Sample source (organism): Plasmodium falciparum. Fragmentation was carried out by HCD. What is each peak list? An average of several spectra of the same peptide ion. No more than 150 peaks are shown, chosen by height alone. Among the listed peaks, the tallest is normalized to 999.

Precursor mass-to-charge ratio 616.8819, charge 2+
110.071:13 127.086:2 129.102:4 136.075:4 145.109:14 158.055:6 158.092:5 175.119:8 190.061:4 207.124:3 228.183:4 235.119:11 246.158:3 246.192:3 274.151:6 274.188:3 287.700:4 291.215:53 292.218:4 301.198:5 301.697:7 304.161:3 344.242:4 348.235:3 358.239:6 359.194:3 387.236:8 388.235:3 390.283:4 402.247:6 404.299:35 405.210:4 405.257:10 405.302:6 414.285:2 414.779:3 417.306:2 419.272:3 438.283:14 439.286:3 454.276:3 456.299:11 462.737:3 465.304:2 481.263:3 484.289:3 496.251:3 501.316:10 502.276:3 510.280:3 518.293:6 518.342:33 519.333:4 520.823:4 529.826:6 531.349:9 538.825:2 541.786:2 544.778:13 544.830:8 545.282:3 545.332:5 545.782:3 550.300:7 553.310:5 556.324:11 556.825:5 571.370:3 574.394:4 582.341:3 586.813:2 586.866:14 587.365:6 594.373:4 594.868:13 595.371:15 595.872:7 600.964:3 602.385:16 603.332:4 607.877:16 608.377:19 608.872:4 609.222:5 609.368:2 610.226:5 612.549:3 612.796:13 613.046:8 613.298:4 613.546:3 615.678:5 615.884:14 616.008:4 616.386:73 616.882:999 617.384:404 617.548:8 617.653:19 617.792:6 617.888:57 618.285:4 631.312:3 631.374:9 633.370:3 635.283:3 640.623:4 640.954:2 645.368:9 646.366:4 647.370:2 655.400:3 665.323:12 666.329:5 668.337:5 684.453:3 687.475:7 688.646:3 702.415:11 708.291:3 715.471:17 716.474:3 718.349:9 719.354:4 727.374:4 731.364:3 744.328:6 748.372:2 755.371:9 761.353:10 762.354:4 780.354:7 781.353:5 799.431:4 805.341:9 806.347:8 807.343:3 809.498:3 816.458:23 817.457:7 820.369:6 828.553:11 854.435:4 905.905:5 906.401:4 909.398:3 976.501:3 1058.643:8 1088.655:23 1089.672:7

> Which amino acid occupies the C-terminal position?
That is arginine (R).

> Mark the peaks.
whole tag at 145.109, y1-NH3 at 158.092, y1 at 175.119, y2 at 304.161, b4 2+ at 358.239, y3 at 405.210, b5 2+ at 414.779, b1 at 417.306, b6-H2O 2+ at 456.299, b6 2+ at 465.304, y4 at 518.293, b7-H2O 2+ at 520.823, b7 2+ at 529.826, b2 at 531.349, a3 at 574.394, b3 at 602.385, p-H2O 2+ at 607.877, p-H2O 2+ iso1 at 608.377, p-H2O 2+ iso2 at 608.872, p-H2O 2+ iso3 at 609.368, p 2+ at 616.882, p 2+ iso1 at 617.384, y5 at 631.374, a4 at 687.475, y6 at 702.415, b4 at 715.471, b4 iso1 at 716.474, y7-NH3 at 799.431, y7 at 816.458, y7 iso1 at 817.457, b5 at 828.553, b7 at 1058.643

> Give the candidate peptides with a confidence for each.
{"[+144.1021]-K[+144.1021]NALLTER": "99%"}

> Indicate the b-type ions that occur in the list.
b1, b2, b3, b4, b5, b6 and b7.

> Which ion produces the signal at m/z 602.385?
m/z 602.385 is identified as b3, representing the first 3 residues (KNA), charge 1+.

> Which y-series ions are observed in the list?
y1, y2, y3, y4, y5, y6 and y7.